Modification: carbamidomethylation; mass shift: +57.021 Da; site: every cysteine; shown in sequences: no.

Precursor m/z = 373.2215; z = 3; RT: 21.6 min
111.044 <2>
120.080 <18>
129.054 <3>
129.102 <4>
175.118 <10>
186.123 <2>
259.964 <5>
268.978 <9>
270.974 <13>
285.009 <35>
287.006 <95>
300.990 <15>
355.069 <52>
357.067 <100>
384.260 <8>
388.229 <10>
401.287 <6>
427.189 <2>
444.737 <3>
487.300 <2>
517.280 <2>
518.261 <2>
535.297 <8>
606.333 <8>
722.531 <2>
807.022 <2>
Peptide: KALAQAFNVR (good)
PTMs: none
Chemical formula: C50H84N16O13
Calculated mass: 1116.6404 Da
Precursor mass error: +2.0 ppm
Bonds covered: 5 of 9
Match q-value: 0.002
From protein: Conserved transmembrane protein (MSMEI_4373, I7G5A6)
Neutral mass: 1116.643 Da
Stretches of unproven order: K1-A4, N8-V9
Fragment assignments:
175.118 y1
388.229 y3
535.297 y4
606.333 y5
384.260 b4
120.080 imm F

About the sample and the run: The sample originates from Mycolicibacterium smegmatis. Experimental condition: material: cells; genotype: wild type (untagged); time: stationary phase (24 h); medium: Middlebrook 7H9 with 0.2% glycerol and 0.05% Tween 80; extract: anti-FLAG immunoprecipitation eluate. Protease used: trypsin. For these measurements the instrument was Orbitrap Fusion Lumos and fragmentation was done by HCD.